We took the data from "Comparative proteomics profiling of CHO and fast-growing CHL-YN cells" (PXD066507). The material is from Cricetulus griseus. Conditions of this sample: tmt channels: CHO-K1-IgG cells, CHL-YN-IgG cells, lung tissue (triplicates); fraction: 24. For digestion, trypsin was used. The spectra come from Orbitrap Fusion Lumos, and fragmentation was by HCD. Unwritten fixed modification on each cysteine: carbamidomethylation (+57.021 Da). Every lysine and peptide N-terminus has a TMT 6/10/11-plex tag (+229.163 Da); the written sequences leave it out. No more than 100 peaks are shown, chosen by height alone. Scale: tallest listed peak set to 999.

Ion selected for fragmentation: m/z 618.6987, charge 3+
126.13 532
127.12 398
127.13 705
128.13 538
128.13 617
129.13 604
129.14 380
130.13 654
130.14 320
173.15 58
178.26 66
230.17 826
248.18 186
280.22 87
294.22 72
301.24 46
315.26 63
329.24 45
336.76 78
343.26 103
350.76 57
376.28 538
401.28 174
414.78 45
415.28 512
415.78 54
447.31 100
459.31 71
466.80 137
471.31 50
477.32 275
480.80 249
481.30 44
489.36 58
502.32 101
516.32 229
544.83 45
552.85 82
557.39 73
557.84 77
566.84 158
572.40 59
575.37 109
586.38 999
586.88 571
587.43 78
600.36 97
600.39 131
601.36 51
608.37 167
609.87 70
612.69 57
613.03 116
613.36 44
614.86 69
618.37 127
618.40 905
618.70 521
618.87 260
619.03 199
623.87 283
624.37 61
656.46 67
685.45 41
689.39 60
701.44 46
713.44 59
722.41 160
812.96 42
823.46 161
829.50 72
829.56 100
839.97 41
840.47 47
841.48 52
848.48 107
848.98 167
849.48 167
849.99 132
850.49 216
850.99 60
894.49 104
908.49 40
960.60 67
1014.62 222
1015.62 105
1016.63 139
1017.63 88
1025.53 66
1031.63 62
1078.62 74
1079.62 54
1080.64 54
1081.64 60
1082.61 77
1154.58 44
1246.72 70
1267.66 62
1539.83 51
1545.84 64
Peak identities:
376.28,y1
477.32,y2
608.37,y3
722.41,y4
823.46,y5
894.49,y6
1025.53,y7
1154.58,y8
1267.66,y9
587.43,b1
294.22,b1++
350.76,b2++
829.56,b3
415.28,b3++
960.60,b4
480.80,b4++
1031.63,b5
516.32,b5++
566.84,b6++
1246.72,b7
623.87,b7++
689.39,b8++
459.31,y2-H2O
557.84,b6-H2O++
614.86,b7-H2O++
612.69,precursor-H2O+++
613.03,precursor-NH3+++
618.70,precursor+++
230.17,intact tag
126.13,reporter
127.12,reporter
127.13,reporter
128.13,reporter
128.13,reporter
129.13,reporter
129.14,reporter
130.13,reporter
130.14,reporter
415.78,b3++ M+1
481.30,b4++ M+1
613.36,precursor-NH3+++ M+1
619.03,precursor+++ M+1
624.37,b7++ M+1
Candidate peptides:
- KLEMATNMTK | very strong
Chemical formula: C72[13C]12H147N16[15N]3O22S2
Monoisotopic mass: 1853.0723 Da
Matched intensity: 59%
Bonds covered: 9 of 9
Protein match: Switch-associated protein 70 (Swap70, G3I801)
Protein positions: 523-532